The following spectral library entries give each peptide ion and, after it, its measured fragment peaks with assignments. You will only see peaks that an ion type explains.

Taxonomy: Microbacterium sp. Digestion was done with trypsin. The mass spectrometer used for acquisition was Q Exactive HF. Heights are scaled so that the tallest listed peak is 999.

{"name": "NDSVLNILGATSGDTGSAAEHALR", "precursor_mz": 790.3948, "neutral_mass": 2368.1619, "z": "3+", "ions": [[175.120, 138, "y1"], [228.135, 378, "int LN"], [230.077, 580, "b2"], [299.098, 999, "b3-H2O"], [317.110, 281, "b3"], [341.216, 145, "int LNI"], [398.166, 302, "b4-H2O"], [496.300, 340, "y4"], [625.352, 117, "y5"], [696.376, 157, "y6"], [767.417, 150, "y7"], [911.471, 473, "y9"], [912.461, 111, "y19-NH3++"], [1012.515, 374, "y10"], [1184.575, 330, "y12"], [1185.571, 359, "y12 isotope"], [1271.596, 418, "y13"], [1372.640, 293, "y14"], [1443.677, 109, "y15"], [1500.704, 432, "y16"]]}
Confidence: secure